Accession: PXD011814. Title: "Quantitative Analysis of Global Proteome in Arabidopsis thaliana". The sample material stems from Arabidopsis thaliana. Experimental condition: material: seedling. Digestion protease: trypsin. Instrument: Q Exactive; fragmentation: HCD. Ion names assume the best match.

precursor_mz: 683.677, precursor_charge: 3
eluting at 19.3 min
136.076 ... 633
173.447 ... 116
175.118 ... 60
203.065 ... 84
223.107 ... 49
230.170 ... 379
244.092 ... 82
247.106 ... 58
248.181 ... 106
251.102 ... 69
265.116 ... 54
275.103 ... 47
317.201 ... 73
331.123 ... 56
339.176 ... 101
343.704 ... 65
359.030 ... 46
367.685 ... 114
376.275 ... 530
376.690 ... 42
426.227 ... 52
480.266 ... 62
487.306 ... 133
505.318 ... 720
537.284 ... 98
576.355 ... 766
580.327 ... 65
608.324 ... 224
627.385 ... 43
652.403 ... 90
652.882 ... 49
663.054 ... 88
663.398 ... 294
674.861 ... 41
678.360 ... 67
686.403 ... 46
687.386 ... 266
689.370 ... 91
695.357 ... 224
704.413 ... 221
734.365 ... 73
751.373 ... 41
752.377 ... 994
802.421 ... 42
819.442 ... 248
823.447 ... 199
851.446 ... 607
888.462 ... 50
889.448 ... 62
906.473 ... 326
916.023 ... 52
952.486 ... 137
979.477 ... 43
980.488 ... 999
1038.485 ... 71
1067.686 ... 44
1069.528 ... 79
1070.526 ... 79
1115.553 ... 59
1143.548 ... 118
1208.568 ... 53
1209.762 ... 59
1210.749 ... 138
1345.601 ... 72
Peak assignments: y1 at 376.275, y2 at 505.318, y3 at 576.355, y4 at 704.413, y5 at 819.442, y6 at 906.473, y7 at 1069.528, b1 at 317.201, b2 at 480.266, b3 at 537.284, b4 at 608.324, b5 at 695.357, b6 at 752.377, b7 at 851.446, b8 at 980.488, b9 at 1143.548, b11 at 1345.601, y2-H2O at 487.306, y4-H2O at 686.403, y4-NH3 at 687.386, y4-H2O(2+) at 343.704, y5-NH3 at 802.421, y6-H2O at 888.462, y6-NH3 at 889.448, b6-H2O at 734.365, a4 at 580.327, a7 at 823.447, a8 at 952.486, a9 at 1115.553, int SD at 203.065, int YS-CO at 223.107, int DQ at 244.092, int YS at 251.102, int SDQ at 331.123, Imm-Y at 136.076, whole tag at 230.170, y7+i at 1070.526
Likeliest peptide: [TMT6plex]-SYGASGVEYSDQAEK[TMT6plex] - 0.99
Formula: C83[13C]8H139N19[15N]2O32 | Theoretical neutral mass: 2048.0104 Da | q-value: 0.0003 | Neutral mass: 2048.009 Da | Residues whose order the peaks leave open: none